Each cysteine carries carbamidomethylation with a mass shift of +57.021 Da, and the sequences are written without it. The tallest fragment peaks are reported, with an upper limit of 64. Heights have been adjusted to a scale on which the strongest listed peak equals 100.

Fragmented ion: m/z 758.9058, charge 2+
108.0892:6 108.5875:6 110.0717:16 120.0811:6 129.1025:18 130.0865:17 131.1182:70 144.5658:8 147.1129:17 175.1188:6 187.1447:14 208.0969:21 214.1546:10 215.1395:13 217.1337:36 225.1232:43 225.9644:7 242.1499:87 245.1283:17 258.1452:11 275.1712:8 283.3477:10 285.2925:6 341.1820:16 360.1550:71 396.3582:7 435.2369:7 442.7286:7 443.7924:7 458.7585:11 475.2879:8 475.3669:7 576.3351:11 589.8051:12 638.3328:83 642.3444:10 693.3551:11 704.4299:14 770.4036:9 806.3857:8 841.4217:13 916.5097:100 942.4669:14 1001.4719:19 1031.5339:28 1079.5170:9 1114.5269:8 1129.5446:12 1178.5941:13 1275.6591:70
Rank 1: LQPFDPDKTSLQK (firm)
Calculated monoisotopic mass: 1515.7933 Da
Explained intensity: 71%
Cleavages seen: 10 of 12
Taxon: Dicentrarchus labrax
Precursor neutral mass: 1515.797 Da
Cleavage: one end was not made by the enzyme
Residues whose order the peaks leave open: L1-Q2, P6-D7
Peak identities:
108.0892 6 n/a
108.5875 6 n/a
110.0717 16 n/a
120.0811 6 Imm-F
129.1025 18 y1-H2O
130.0865 17 y1-NH3
131.1182 70 n/a
144.5658 8 n/a
147.1129 17 y1
175.1188 6 n/a
187.1447 14 n/a
208.0969 21 n/a
214.1546 10 a2
215.1395 13 n/a
217.1337 36 internal PF-CO
225.1232 43 b2-NH3
225.9644 7 n/a
242.1499 87 b2
245.1283 17 internal PF
258.1452 11 y2-NH3
275.1712 8 y2
283.3477 10 n/a
285.2925 6 n/a
341.1820 16 internal PDK
360.1550 71 internal PFD
396.3582 7 n/a
435.2369 7 n/a
442.7286 7 n/a
443.7924 7 n/a
458.7585 11 y8++
475.2879 8 y4
475.3669 7 n/a
576.3351 11 y5
589.8051 12 y10++
638.3328 83 y11++
642.3444 10 internal PDKTSL
693.3551 11 y12-H2O++
704.4299 14 y6
770.4036 9 n/a
806.3857 8 n/a
841.4217 13 n/a
916.5097 100 y8
942.4669 14 n/a
1001.4719 19 n/a
1031.5339 28 y9
1079.5170 9 n/a
1114.5269 8 n/a
1129.5446 12 b10
1178.5941 13 y10
1275.6591 70 y11

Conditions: Sample organism: Dicentrarchus labrax. The sample: material: liver; time: 85 days of feeding. Proteolytic enzyme: trypsin. Instrument | Q Exactive.